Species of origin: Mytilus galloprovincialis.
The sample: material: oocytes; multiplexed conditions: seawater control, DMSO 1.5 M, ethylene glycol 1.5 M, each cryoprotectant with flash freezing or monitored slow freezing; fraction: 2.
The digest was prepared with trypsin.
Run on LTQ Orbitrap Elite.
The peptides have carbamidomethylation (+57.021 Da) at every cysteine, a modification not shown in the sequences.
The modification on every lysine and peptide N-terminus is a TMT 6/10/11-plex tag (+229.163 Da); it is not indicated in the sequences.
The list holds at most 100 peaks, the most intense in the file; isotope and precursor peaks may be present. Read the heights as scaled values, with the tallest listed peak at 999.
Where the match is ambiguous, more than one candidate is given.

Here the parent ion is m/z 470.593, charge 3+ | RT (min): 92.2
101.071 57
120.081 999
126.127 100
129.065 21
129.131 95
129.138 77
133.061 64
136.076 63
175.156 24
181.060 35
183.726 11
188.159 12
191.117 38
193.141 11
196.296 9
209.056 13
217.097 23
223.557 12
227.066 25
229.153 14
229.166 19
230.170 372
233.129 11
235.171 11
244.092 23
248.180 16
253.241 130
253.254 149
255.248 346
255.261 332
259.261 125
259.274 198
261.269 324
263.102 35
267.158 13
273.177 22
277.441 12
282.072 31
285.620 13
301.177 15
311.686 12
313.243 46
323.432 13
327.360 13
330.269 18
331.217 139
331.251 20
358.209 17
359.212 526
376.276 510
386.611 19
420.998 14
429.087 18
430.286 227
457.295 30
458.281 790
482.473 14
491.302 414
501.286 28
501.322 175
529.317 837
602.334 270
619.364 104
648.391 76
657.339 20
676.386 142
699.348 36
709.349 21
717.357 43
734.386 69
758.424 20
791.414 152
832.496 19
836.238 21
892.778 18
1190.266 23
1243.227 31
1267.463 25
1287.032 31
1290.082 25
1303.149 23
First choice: EVAFDQDK [high]
Share of listed intensity explained: 70%
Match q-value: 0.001
Observed mass: 1408.757 Da
Identified fragments:
  101.07 immonium Q
  120.08 immonium F
  126.13 reporter ion
  129.13 reporter ion
  129.14 reporter ion
  230.17 intact tag
  244.09 int. DQ
  263.10 int. FD
  301.18 y3-H2O²⁺
  331.22 a1
  359.21 b1
  376.28 y1
  430.29 a2
  458.28 b2
  491.30 y2
  501.32 a3
  529.32 b3
  602.33 y3-NH3
  619.36 y3
  648.39 a4
  676.39 b4
  717.36 y4-NH3
  734.39 y4
  791.41 b5